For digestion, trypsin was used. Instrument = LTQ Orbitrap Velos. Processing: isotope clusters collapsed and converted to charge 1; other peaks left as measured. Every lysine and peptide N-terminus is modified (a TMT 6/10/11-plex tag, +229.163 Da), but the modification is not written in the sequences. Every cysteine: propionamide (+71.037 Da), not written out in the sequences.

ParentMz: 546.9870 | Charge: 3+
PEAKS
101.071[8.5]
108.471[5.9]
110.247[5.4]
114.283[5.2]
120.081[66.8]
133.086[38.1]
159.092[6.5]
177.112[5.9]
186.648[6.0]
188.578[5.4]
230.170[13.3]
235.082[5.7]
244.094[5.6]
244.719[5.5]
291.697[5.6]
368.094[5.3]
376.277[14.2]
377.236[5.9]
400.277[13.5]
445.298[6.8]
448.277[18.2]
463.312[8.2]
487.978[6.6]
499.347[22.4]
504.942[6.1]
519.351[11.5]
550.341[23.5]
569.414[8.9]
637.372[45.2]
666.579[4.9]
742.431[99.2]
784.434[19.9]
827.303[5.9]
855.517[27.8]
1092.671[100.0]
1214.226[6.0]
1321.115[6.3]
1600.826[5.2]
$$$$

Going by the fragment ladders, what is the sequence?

For precursor m/z 546.9870 and charge 3+: neutral mass 1637.939 Da.

The y ladder begins at 19.018 (water plus a proton) and is read from the C-terminus:
y1 376.277: +357.259 = K(+229.16)
y2 463.312: +87.035 = S
y3 550.341: +87.029 = S
y4 637.372: +87.031 = S
y5 784.434: +147.062 = F
Between the last y ion and the whole peptide (MH+): 854.51 = an open gap

With a proton (1.007) as the starting point, the b ladder from the N-terminus reads:
b2 400.277: +399.270 = a gap (could be A + V, or G + L/I, after taking off the terminal +229.16, in either order)
b3 499.347: +99.070 = V
b5 742.431: +243.084 = a gap (could be D + Q, or E + N, or G + W, in either order)
b6 855.517: +113.086 = L/I

Partial sequence: [gap 399.270]V[gap 243.084]LFSSSK. Leu and Ile weigh the same, so both are written L.

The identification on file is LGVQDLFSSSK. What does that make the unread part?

(tmt)-LG weighs 399.268, for the gap of 399.270.
QD weighs 243.086, for the gap of 243.084.
The whole peptide comes to 1637.939 Da, against 1637.939 measured.

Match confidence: near certain
Fragment ions:
- 101.071: immonium Q
- 120.081: immonium F
- 230.170: intact tag
- 244.094: internal QD
- 376.277: y1
- 400.277: b2
- 445.298: y2-H2O
- 463.312: y2
- 499.347: b3
- 550.341: y3
- 637.372: y4
- 742.431: b5
- 784.434: y5
- 855.517: b6